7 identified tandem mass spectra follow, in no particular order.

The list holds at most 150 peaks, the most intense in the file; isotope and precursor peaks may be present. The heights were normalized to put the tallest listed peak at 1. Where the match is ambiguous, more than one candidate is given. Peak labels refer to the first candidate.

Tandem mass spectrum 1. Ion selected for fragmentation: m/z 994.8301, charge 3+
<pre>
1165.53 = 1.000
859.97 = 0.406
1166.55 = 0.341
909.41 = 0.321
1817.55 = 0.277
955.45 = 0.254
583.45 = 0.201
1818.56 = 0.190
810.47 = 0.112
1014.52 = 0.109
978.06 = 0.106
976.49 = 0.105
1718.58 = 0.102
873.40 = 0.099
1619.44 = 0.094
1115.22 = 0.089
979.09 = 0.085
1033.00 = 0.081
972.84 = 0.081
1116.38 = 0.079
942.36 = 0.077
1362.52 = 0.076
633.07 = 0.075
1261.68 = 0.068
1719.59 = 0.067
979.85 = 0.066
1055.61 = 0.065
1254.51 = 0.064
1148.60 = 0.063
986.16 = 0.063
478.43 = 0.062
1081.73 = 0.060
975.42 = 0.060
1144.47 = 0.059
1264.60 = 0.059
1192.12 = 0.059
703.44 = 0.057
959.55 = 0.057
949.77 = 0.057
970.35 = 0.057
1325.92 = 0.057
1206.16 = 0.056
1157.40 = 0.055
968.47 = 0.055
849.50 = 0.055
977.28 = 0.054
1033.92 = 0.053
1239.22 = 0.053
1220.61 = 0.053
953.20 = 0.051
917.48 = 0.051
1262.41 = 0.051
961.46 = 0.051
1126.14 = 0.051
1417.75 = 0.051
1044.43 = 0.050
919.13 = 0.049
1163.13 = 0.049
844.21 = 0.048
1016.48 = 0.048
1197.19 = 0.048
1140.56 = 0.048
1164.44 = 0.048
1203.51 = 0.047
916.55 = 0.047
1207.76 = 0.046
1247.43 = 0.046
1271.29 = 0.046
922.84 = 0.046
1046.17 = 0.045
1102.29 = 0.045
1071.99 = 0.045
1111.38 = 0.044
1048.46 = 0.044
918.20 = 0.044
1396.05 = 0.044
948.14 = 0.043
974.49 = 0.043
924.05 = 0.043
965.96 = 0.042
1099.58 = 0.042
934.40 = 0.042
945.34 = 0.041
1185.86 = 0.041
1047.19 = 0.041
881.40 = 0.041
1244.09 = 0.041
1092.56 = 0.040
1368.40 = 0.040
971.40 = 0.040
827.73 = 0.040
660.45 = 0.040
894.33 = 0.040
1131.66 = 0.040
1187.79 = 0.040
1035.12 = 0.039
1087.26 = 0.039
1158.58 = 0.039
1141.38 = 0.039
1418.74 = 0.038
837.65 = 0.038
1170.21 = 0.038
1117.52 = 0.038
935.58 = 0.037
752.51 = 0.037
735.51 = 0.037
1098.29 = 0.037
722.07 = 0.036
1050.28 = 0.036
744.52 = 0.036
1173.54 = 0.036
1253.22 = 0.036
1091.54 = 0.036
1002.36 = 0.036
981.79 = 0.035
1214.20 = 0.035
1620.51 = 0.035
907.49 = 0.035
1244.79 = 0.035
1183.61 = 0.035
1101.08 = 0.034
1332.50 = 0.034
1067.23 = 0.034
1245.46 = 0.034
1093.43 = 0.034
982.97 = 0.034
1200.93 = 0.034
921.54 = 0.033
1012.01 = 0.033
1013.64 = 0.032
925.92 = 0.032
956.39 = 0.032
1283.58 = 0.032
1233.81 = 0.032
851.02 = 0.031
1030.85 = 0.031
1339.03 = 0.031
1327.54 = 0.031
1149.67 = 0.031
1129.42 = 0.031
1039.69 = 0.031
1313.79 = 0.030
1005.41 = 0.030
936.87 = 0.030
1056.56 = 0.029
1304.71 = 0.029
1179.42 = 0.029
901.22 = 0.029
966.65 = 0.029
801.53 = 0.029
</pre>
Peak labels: y9 = 955.45, y11 = 1165.53, y11^2+ = 583.45, y12 = 1264.60, b8 = 873.40, b9 = 1002.36, b14 = 1619.44, b14^2+ = 810.47, b15 = 1718.58, b15^2+ = 859.97, b16 = 1817.55, b16^2+ = 909.41, b18^2+ = 1014.52, y9 isotope = 956.39, y11 isotope = 1166.55, b14 isotope = 1620.51, b15 isotope = 1719.59, b16 isotope = 1818.56
Call: TMIEDLGLEEDDEEVVPLPNVNSAILK
Confidence: 0.90
Modified residues: none
Molecular formula: C129H212N30O48S
Calculated monoisotopic mass: 2981.4791 Da
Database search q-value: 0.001
Stretches of unproven order: T1-L8, E10-E14, P17-L18, P19-K27

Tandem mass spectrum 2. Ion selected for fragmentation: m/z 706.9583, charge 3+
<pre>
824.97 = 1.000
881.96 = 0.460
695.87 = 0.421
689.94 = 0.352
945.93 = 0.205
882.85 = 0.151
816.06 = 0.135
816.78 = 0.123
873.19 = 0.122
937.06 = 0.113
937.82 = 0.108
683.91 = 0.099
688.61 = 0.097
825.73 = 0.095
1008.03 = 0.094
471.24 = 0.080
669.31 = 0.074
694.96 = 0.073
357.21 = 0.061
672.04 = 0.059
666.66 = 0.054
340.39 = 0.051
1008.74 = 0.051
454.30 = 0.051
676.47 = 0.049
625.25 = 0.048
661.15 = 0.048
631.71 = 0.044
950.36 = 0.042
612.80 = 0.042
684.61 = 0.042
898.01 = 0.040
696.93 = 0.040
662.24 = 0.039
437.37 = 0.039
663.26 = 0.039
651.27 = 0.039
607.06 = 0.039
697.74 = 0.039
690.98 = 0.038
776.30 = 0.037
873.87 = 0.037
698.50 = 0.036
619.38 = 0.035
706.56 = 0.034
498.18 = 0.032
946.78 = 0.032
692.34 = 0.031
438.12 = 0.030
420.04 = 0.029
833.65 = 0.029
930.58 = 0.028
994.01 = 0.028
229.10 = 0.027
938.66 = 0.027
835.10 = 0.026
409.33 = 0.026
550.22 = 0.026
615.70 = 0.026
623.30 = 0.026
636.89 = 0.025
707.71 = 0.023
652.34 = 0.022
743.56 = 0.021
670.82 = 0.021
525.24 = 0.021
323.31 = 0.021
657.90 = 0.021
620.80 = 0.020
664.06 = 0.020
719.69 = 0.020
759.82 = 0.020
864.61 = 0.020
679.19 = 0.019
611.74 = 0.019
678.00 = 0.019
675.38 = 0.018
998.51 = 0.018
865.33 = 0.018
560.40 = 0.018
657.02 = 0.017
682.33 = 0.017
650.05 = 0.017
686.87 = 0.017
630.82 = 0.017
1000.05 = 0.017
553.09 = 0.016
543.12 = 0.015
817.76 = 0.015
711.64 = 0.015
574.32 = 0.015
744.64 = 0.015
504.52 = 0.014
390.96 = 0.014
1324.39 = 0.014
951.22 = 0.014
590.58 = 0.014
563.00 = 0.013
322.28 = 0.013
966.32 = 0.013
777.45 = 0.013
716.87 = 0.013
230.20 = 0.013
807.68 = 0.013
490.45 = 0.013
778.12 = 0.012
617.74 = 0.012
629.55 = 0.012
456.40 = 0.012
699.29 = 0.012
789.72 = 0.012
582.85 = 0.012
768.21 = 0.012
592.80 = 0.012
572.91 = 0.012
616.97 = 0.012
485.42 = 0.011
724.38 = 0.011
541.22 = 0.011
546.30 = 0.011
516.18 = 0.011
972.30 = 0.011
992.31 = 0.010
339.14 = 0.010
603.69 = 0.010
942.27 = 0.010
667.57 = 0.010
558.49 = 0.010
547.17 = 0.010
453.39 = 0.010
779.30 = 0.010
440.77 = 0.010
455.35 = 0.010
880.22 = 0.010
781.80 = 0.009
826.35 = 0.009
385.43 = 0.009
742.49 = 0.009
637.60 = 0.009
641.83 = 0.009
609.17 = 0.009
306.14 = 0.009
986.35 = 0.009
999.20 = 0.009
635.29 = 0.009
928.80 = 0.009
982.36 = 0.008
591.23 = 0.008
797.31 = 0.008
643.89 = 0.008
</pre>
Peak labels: y15^2+ = 824.97, y17^2+ = 945.93, b2 = 229.10, b4 = 471.24, y15-H2O^2+ = 816.06, y17-H2O^2+ = 937.06, b16-H2O^2+ or y16-H2O^2+ = 873.19, y16^2+ or b16^2+ = 881.96
Call: NNQNPNNSNQNSDSHPHSN
Confidence: 0.99
Modified residues: none
Molecular formula: C80H119N33O36
Calculated monoisotopic mass: 2117.8495 Da
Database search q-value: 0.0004
Stretches of unproven order: Q3-N4, P5-N19

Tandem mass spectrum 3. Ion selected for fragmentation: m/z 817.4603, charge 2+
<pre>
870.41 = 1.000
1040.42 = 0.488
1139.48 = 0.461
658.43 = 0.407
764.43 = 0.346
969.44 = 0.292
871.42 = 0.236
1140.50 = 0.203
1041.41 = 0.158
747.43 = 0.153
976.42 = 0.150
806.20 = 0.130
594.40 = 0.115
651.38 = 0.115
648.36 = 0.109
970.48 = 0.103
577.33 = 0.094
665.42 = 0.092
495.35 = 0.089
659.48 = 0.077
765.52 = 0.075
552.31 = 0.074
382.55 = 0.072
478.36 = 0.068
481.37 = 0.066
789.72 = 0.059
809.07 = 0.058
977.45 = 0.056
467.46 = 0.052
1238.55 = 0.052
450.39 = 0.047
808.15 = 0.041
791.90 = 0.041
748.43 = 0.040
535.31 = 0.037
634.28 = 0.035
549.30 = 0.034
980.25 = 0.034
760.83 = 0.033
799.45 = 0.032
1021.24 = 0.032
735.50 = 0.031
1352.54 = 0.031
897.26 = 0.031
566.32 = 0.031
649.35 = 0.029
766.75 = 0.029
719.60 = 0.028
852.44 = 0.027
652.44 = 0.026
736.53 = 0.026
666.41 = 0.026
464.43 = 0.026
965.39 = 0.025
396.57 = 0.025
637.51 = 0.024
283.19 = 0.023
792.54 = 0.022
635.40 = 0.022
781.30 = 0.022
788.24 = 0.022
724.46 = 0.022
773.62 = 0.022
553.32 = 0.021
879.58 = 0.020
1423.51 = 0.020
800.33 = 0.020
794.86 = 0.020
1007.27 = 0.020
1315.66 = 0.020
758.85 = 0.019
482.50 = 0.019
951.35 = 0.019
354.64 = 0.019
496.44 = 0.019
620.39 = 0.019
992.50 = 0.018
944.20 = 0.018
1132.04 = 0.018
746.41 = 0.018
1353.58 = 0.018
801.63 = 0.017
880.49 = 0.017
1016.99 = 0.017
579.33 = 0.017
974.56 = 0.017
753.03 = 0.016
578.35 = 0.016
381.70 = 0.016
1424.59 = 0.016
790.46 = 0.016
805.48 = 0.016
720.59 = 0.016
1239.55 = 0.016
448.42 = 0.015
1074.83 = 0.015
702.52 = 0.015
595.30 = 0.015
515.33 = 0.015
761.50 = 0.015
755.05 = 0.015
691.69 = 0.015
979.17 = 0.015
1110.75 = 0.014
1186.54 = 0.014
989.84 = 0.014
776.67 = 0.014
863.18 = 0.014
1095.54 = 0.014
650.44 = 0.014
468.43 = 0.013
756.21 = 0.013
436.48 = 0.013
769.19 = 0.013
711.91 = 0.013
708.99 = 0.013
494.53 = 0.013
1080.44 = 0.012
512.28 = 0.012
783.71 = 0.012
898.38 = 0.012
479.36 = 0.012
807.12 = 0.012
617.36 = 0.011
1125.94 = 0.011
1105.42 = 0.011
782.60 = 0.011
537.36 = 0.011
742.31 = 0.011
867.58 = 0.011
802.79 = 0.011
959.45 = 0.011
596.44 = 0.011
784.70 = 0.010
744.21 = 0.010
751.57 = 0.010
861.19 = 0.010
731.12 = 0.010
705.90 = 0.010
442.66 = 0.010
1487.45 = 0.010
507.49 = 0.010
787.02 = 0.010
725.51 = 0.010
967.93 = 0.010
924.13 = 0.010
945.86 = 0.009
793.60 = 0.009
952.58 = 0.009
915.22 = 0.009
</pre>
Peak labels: y6 = 658.43, y8 = 870.41, y9 = 969.44, y10 = 1040.42, y11 = 1139.48, y12 = 1238.55, b5 = 495.35, b6 = 594.40, b7 = 665.42, b8 = 764.43, b10 = 976.42, y8-H2O = 852.44, b5-NH3 = 478.36, b6-NH3 = 577.33, b7-NH3 = 648.36, b8-NH3 = 747.43, a6 = 566.32, a7 = 637.51, b5-NH3 isotope = 479.36, b5 isotope = 496.44, b6-NH3 isotope = 578.35, b6 isotope = 595.30, b7-NH3 isotope = 649.35, y6 isotope = 659.48, b7 isotope = 666.41, b8-NH3 isotope = 748.43, b8 isotope = 765.52, y8 isotope = 871.42, y9 isotope = 970.48, b10 isotope = 977.45, y10 isotope = 1041.41, y11 isotope = 1140.50, y12 isotope = 1239.55
Call: LPANVVAVPDPIETAK
Confidence: 0.99
Modified residues: none
Molecular formula: C74H124N18O23
Calculated monoisotopic mass: 1632.9087 Da
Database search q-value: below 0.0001
Stretches of unproven order: L1-N4, P9-D10, P11-K16

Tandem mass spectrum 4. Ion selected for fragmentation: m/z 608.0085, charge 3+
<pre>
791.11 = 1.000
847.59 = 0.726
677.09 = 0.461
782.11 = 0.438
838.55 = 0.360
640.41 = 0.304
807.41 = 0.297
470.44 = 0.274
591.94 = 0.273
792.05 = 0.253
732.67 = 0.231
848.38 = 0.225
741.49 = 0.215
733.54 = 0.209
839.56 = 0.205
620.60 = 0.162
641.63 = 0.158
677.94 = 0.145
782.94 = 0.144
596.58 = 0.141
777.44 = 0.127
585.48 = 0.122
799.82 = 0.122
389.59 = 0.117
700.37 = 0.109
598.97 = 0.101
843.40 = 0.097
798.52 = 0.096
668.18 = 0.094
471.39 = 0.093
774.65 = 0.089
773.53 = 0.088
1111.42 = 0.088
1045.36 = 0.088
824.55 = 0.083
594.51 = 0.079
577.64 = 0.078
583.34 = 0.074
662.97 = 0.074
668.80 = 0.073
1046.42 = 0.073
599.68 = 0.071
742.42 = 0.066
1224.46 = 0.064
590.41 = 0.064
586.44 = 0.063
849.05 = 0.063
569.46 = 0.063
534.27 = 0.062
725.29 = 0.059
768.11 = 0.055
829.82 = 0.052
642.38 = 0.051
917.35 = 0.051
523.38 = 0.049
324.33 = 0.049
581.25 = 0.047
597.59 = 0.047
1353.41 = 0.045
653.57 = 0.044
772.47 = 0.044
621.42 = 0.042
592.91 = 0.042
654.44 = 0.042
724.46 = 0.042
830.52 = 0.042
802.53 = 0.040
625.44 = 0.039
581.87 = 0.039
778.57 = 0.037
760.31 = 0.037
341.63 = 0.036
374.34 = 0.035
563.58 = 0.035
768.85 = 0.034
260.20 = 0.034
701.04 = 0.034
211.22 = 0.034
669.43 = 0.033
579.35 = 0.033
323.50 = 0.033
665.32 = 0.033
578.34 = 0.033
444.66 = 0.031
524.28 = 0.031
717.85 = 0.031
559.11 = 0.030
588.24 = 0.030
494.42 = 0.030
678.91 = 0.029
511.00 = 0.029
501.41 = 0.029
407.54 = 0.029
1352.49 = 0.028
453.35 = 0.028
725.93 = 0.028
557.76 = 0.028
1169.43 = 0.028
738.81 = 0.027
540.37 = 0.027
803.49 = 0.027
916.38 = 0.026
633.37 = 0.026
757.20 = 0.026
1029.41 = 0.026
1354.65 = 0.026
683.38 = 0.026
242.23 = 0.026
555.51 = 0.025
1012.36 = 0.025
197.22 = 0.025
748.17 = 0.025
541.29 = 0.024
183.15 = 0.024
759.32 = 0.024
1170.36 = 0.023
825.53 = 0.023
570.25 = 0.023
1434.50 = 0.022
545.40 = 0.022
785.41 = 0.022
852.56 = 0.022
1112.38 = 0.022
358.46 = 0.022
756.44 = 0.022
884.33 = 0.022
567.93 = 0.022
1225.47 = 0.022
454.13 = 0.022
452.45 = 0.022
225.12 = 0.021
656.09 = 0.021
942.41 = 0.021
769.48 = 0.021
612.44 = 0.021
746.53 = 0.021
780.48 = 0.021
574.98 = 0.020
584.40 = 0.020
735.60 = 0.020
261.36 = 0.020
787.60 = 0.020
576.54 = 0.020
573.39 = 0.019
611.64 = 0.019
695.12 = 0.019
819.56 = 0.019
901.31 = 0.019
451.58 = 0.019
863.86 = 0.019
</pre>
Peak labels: y2 = 260.20, y4 = 470.44, y6 = 640.41, y7 = 777.44, y10^2+ = 585.48, y13^2+ = 741.49, y14^2+ = 791.11, y15^2+ = 847.59, b5 = 540.37, b7 = 802.53, b8 = 916.38, b9 = 1045.36, b10^2+ = 591.94, b11^2+ = 620.60, b12^2+ = 677.09, b14^2+ = 782.11, b15^2+ = 838.55, y4 isotope = 471.39, y7 isotope = 778.57, b7 isotope = 803.49, b9 isotope = 1046.42
Call: KLVQALC[+45.9877]NEHGIPLIK
Confidence: 0.99
Modified residues: methylthio (MMTS) blocking on C7
Molecular formula: C81H140N22O21S2
Calculated monoisotopic mass: 1821.0005 Da
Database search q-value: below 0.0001
Stretches of unproven order: Q4-A5, P13-L14

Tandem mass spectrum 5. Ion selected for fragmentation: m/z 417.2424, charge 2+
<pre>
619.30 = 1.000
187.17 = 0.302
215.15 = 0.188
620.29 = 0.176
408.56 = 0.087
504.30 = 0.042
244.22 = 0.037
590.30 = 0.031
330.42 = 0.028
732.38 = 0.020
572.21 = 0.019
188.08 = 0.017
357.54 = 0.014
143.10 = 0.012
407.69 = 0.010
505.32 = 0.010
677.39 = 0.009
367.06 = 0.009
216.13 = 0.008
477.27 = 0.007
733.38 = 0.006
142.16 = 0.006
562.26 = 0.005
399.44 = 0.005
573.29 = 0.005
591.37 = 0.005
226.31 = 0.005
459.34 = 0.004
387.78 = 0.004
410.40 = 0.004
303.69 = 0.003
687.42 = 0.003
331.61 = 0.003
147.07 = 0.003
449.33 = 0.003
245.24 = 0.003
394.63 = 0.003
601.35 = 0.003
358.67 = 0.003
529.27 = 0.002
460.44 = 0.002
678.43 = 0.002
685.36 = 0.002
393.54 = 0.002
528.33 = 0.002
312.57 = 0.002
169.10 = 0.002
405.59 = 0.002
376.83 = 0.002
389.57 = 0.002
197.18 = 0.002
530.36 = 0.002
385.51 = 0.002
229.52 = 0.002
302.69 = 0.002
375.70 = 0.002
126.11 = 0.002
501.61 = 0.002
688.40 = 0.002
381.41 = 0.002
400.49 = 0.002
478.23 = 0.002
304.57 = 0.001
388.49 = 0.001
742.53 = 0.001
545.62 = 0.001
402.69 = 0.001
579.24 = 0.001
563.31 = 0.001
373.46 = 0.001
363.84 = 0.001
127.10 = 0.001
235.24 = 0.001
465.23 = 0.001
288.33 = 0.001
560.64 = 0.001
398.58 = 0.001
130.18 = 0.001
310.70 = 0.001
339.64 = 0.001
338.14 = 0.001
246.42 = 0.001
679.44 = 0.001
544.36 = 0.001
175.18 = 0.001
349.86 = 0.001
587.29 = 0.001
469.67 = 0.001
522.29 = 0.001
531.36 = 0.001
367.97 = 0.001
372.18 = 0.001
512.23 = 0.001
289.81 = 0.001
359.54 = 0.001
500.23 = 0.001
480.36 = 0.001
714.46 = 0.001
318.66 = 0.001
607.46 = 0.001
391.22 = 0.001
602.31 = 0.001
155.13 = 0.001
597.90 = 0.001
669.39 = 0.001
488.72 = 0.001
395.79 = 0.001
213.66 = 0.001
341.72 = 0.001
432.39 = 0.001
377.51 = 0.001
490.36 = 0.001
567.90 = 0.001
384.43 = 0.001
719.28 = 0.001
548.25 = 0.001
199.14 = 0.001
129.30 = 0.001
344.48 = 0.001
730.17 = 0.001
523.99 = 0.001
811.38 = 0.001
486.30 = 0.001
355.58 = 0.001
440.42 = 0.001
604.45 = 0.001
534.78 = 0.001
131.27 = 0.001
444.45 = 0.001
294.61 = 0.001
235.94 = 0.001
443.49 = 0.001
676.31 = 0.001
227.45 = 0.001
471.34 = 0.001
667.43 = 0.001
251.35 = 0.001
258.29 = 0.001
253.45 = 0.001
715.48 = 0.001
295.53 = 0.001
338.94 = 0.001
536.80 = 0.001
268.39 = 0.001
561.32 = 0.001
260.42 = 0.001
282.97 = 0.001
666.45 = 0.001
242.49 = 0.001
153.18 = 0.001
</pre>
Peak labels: y2 = 244.22, y4 = 504.30, y5 = 619.30, y6 = 732.38, b2 = 215.15, b5 = 590.30, a2 = 187.17, p-H2O^2+ = 408.56, y4 isotope = 505.32, b5 isotope = 591.37, y5 isotope = 620.29, y6 isotope = 733.38
Call: TLDFLPK
Confidence: 0.99
Modified residues: none
Molecular formula: C40H64N8O11
Calculated monoisotopic mass: 832.4695 Da
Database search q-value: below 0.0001
Stretches of unproven order: F4-L5, P6-K7

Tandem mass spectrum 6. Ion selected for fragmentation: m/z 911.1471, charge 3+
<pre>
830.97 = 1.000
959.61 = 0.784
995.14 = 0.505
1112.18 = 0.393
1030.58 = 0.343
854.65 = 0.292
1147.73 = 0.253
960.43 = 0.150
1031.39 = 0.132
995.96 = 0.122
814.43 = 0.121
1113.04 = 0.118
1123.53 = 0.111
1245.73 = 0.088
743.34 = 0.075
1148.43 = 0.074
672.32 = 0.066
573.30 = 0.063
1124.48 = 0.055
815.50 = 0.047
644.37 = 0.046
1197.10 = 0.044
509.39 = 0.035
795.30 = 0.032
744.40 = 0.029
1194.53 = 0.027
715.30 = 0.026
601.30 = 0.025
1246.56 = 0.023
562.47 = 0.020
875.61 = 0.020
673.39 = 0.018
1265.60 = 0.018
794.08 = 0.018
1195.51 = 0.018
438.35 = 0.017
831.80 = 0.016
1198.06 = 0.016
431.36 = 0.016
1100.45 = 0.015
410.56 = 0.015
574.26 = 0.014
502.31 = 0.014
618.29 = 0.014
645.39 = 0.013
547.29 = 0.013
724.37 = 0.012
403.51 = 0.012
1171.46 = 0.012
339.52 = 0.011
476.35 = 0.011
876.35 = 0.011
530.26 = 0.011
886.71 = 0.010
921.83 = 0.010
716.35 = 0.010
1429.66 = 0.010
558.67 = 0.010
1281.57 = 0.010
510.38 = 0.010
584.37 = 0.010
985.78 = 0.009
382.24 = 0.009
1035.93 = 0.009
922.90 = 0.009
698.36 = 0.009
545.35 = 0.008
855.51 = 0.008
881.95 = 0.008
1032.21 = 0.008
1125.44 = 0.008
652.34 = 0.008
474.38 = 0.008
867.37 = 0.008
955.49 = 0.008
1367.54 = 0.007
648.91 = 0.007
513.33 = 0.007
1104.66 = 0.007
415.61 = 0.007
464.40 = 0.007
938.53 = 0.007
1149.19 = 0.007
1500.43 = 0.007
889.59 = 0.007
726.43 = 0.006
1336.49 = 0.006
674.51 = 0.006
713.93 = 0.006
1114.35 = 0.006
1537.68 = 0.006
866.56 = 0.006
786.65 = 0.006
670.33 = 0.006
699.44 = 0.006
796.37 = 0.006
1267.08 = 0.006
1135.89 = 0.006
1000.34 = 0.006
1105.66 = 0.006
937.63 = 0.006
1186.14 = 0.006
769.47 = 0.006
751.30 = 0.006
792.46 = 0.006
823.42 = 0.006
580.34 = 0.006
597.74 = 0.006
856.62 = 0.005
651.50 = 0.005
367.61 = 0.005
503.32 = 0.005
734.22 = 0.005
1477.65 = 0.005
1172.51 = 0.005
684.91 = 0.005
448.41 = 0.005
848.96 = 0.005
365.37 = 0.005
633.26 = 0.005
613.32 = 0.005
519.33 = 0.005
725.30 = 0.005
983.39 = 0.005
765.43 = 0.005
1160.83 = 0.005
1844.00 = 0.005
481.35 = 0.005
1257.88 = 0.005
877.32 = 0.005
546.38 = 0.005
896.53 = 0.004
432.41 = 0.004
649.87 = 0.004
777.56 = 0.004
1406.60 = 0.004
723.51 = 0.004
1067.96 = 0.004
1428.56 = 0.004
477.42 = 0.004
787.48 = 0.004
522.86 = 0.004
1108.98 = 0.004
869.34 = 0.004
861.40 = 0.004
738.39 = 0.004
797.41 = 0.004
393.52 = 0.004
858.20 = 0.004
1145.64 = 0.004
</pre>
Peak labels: y11 = 1123.53, y11^2+ = 562.47, y12 = 1194.53, y19^2+ = 959.61, y20^2+ = 995.14, y21^2+ = 1030.58, y22^2+ = 1112.18, y23^2+ = 1147.73, y24^2+ = 1197.10, y25^2+ = 1245.73, y25^3+ = 830.97, y26^3+ = 854.65, b6 = 509.39, b7 = 672.32, b8 = 743.34, b9 = 814.43, b12^2+ = 573.30, a7 = 644.37, b6 isotope = 510.38, b7 isotope = 673.39, b8 isotope = 744.40, b9 isotope = 815.50, y11 isotope = 1124.48, y12 isotope = 1195.51
Call: VAAPVAYAAPAYSAYAAPAYAHAPVVAK
Confidence: 0.90
Modified residues: none
Molecular formula: C130H191N31O34
Calculated monoisotopic mass: 2730.4170 Da
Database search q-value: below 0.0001
Stretches of unproven order: V1-A2, P10-Y12, S13-A16, P18-K28

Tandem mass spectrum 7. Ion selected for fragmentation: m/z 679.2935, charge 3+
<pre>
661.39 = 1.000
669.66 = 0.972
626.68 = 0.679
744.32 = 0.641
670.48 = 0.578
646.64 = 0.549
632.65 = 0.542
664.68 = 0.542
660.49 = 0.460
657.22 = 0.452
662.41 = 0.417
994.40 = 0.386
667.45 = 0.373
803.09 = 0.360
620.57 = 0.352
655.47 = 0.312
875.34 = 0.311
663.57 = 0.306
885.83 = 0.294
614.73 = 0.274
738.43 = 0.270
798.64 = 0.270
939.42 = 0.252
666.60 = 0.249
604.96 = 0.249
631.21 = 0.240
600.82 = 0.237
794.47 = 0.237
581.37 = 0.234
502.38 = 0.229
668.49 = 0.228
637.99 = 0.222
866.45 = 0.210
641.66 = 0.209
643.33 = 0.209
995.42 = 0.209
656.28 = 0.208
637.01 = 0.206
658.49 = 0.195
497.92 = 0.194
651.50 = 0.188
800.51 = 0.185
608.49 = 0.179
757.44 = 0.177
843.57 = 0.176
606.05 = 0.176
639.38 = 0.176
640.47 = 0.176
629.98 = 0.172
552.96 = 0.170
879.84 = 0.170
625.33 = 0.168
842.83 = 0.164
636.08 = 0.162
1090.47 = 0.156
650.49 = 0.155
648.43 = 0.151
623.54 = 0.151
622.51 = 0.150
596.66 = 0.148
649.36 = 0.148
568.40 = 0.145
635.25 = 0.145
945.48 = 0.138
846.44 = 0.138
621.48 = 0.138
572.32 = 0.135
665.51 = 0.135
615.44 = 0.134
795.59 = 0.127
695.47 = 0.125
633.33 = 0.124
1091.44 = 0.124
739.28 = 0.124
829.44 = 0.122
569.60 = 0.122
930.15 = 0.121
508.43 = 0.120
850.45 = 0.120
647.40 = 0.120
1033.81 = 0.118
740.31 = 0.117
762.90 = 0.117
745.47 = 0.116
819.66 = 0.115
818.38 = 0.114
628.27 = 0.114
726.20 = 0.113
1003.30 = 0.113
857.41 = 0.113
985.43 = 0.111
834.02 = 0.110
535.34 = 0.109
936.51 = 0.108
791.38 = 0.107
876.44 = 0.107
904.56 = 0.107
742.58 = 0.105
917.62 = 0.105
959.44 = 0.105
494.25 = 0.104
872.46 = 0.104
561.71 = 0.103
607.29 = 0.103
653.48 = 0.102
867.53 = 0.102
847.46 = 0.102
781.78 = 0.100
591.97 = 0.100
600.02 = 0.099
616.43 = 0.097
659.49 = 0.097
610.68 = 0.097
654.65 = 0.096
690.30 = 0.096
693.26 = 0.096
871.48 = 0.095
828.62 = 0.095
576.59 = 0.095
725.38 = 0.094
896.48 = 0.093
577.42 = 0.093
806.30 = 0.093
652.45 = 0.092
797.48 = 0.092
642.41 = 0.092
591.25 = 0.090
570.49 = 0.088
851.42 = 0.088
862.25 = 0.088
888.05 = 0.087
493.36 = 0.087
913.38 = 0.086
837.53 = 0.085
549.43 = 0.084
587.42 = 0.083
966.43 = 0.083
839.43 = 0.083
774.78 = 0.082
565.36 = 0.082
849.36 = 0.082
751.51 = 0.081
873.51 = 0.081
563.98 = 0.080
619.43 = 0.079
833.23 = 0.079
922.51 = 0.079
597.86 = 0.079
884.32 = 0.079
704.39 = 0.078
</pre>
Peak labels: y4 = 494.25, y5 = 657.22, y6 = 744.32, y7 = 875.34, y8 = 1003.30, y10^2+ = 620.57, y16^3+ = 626.68, b8 = 797.48, b9 = 884.32, b12^2+ = 646.64, y6 isotope = 745.47, y7 isotope = 876.44
Call: SAPKENLGSC[+45.9877]QMSYDTMK
Confidence: 0.99
Modified residues: methylthio (MMTS) blocking on C10
Molecular formula: C82H134N22O30S4
Calculated monoisotopic mass: 2034.8519 Da
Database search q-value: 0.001
Stretches of unproven order: S1-A2, P3-G8, D15-K18

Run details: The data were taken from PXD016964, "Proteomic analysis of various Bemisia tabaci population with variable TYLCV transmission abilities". The sample derives from Bemisia tabaci. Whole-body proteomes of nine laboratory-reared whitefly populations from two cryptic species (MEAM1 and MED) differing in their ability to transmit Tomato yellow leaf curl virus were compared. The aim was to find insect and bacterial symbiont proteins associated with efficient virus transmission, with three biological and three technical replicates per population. The protease used was trypsin. Data acquired on LTQ Orbitrap Velos. Low-resolution MS/MS; allow 0.5 m/z on fragment masses.